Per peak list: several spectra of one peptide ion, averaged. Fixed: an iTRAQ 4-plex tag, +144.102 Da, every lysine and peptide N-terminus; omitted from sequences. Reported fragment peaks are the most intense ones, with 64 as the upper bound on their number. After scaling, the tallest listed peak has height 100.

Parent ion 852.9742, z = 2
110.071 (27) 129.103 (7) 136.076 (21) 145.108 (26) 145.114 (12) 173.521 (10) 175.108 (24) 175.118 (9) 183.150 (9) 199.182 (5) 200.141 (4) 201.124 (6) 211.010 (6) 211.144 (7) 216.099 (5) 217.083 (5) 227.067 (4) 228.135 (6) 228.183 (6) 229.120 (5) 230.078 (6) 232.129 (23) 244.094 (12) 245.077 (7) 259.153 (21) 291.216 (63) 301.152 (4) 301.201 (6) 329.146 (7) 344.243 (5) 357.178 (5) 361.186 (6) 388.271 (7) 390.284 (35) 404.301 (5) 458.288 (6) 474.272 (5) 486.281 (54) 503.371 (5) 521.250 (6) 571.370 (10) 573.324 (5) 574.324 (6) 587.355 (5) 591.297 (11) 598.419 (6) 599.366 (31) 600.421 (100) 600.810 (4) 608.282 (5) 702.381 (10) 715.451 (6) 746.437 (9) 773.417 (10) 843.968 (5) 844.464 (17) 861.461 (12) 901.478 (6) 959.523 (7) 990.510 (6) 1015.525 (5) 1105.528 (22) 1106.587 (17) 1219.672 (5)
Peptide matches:
#1 NLNIFDEDPIVK | firm
Mods: only the fixed ones
Elemental formula: C72[13C]6H125N17[15N]2O23
Calculated mass: 1703.9338 Da
Matched intensity: 60%
Backbone bonds with an ion: 10 of 11
Assigned peaks: intact tag (145.108), PI-CO internal (183.150), LN-CO internal (200.141), PI internal (211.144), DE-CO internal (217.083), DE-H2O internal (227.067), LN internal (228.135), DE internal (245.077), b(1) (259.153), y(1) (291.216), a(2) (344.243), y(2) (390.284), a(3) (458.288), b(3) (486.281), y(3) (503.371), a(4) (571.370), b(4) (599.366), y(4) (600.421), y(5) (715.451), b(5) (746.437), precursor-H2O(2+) (843.968), b(6) (861.461), y(7) (959.523), b(7) (990.510), b(8) (1105.528), y(8) (1106.587), y(9) (1219.672)

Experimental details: Species of origin: Plasmodium falciparum. Tandem mass spectra were obtained by HCD.